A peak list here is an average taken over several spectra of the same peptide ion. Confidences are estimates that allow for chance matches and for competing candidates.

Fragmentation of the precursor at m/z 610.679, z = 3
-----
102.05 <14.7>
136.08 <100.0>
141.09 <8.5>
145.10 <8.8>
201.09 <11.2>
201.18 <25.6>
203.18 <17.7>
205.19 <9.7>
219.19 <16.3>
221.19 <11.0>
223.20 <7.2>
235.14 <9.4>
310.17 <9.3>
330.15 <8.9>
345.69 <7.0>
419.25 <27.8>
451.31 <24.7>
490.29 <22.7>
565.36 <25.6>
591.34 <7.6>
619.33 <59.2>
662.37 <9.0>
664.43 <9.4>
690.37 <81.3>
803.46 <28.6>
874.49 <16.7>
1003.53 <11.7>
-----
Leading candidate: (itraq8)-NAEALAEYVNK(itraq8) (confidence 0.99)
Theoretical neutral mass: 1829.0144 Da
Explained intensity: 76%
Protein match: Protein disulfide-isomerase like 2-1 (PDIL2-1, O22263)
Residues: 118-128
Order not fixed by the main ion series: none
Fragment ions: y1 at 451.31, y2 at 565.36, y3 at 664.43, b1 at 419.25, b2 at 490.29, b3 at 619.33, b4 at 690.37, b5 at 803.46, b6 at 874.49, b7 at 1003.53, a3 at 591.34, a4 at 662.37, internal AE at 201.09, immonium E at 102.05, immonium Y at 136.08

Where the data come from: Source species: Arabidopsis thaliana. MS/MS fragmentation: HCD.